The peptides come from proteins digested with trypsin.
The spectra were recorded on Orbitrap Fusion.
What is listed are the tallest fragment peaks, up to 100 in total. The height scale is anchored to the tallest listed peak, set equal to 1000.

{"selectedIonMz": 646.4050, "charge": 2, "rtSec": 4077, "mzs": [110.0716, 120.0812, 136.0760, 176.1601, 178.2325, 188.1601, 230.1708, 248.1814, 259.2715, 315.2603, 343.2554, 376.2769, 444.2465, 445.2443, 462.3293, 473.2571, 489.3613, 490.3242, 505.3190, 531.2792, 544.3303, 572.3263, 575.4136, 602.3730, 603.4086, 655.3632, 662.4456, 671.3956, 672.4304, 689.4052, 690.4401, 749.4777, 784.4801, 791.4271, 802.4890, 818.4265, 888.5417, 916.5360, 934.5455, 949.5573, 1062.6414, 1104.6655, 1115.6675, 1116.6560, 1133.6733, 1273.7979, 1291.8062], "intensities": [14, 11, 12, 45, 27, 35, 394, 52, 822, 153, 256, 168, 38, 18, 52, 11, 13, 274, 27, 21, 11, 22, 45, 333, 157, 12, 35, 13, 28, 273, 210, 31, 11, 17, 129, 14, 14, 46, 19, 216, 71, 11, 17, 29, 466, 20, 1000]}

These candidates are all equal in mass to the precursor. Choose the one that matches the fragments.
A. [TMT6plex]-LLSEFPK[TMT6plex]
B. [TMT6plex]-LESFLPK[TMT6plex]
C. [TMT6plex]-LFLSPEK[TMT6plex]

Candidate C: [TMT6plex]-LFLSPEK[TMT6plex]. b and y ions that find a matching peak: 4 for A, 4 for B and 11 for C.

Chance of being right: 0.99
What each peak is: immonium F 120.0812 | cleaved tag 230.1708 | a1 315.2603 | b1 343.2554 | y1 376.2769 | internal FLSP 445.2443 | a2 462.3293 | b2 490.3242 | y2 505.3190 | a3 575.4136 | y3 602.3730 | b3 603.4086 | a4 662.4456 | y4-H2O 671.3956 | b4-H2O 672.4304 | y4 689.4052 | b4 690.4401 | y5-H2O 784.4801 | y5 802.4890 | a6 888.5417 | b6 916.5360 | y6 949.5573 | precursor 1291.8062